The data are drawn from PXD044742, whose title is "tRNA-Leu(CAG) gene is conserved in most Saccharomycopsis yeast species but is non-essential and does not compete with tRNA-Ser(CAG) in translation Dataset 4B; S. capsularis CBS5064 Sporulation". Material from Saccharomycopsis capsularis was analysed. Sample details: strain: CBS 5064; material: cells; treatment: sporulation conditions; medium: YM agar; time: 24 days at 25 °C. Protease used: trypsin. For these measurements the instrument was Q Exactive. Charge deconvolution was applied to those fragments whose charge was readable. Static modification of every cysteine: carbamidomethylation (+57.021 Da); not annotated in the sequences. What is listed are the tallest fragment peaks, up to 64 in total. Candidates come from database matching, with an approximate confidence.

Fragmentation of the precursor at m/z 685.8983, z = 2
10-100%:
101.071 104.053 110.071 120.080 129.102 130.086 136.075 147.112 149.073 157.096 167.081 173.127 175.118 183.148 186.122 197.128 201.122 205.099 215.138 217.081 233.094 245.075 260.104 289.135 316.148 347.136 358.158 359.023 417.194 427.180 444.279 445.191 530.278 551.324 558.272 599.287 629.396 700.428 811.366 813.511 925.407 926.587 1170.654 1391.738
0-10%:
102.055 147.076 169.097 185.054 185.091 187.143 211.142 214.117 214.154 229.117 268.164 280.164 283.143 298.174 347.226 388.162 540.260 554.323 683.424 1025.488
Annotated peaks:
y1 +K: 147.11
y6: 629.40
y7 +A: 700.43
y8 +I: 813.51
y9 +I: 926.59
y11 +DE: 1170.65
b2 +SL: 201.12
b3 +D: 316.15
b4 +E: 445.19
b5 +I: 558.27
y1-H2O: 129.10
y1-NH3: 130.09
b4-H2O: 427.18
b5-H2O: 540.26
a2: 173.13
a4: 417.19
a5: 530.28
int LDE: 358.16
imm(E): 102.06
Candidate: SLDEIIASK[Methyl]PGVK (0.85)
Mods: methylation on K9
Molecular formula: C61H107N15O20
Calculated monoisotopic mass: 1369.7817 Da
Precursor mass error: +0.3 ppm
Share of listed intensity explained: 47%
Cleavages seen: 7 of 12
Protein match: RNA-binding protein (DASC09_031250, A0AAV5QLG8)
Protein positions: 8-20
Order taken from the database: S1-L2, S8-V12